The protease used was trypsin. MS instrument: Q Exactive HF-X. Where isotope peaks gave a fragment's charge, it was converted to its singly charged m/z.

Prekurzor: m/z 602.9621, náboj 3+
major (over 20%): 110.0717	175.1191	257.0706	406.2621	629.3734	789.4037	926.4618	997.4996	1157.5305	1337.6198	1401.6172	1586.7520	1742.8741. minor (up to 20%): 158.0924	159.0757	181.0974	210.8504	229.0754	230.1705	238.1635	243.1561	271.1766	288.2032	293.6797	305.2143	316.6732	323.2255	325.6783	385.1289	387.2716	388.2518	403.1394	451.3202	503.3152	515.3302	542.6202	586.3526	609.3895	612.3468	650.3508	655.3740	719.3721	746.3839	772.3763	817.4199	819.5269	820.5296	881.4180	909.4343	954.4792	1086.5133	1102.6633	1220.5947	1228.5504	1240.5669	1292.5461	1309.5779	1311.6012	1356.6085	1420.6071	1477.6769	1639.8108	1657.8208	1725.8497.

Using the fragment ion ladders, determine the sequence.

The neutral mass calculated from the precursor m/z 602.9621 and charge 3+ is 1805.864 Da.

Reading the y ions from the C-terminus, with water plus a proton (19.018) as the start:
y1 175.1191: +156.1013 = R
y2 288.2032: +113.0841 = L/I
y3 387.2716: +99.0684 = V
y4 515.3302: +128.0586 = Q
y5 629.3734: +114.0432 = N
y6 789.4037: +160.0303 = C(+57.02)
y7 926.4618: +137.0581 = H
y8 997.4996: +71.0378 = A
y9 1157.5305: +160.0309 = C(+57.02)
y11 1401.6172: +244.0867 = a gap (could be D + E, or M(+15.99) + P, in either order)
Taking the last y ion from MH+ leaves 405.25 = T with the terminal +304.21

Stepping through the b ions from the N-terminus, beginning from a proton (1.007):
b1 406.2621: +405.2548 = T with the terminal +304.21
b2 503.3152: +97.0531 = P
b3 650.3508: +147.0356 = M(+15.99)
b5 881.4180: +231.0672 = a gap (could be A + C(+57.02), in either order)
b 1292.5461: +411.1281 = an unresolved gap
b 1420.6071: +128.0610 = Q
Difference between MH+ less water and the last b ion: 368.25 = an unresolved gap

The peptide matched here is [+304.2071]-TPM[+15.9949]C[+57.0215]AHC[+57.0215]NQVIR; its mass is calculated as 1805.866 Da. Telling L from I takes more than these masses.

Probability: 99%
Explained peaks: 175.1191 [y1] | 288.2032 [y2] | 387.2716 [y3] | 515.3302 [y4] | 629.3734 [y5] | 789.4037 [y6] | 926.4618 [y7] | 997.4996 [y8] | 1157.5305 [y9] | 1401.6172 [y11] | 406.2621 [b1] | 503.3152 [b2] | 650.3508 [b3] | 881.4180 [b5] | 1292.5461 [b8] | 1420.6071 [b9] | 158.0924 [y1-17] | 271.1766 [y2-17] | 612.3468 [y5-17] | 772.3763 [y6-17] | 909.4343 [y7-17] | 1240.5669 [y10-64] | 1337.6198 [y11-64] | 586.3526 [b3-64] | 746.3839 [b4-64] | 817.4199 [b5-64] | 954.4792 [b6-64] | 1228.5504 [b8-64] | 1356.6085 [b9-64] | 403.1394 [internal-C[+57.0215]NQ] | 110.0717 [Imm-H] | 305.2143 [intact tag]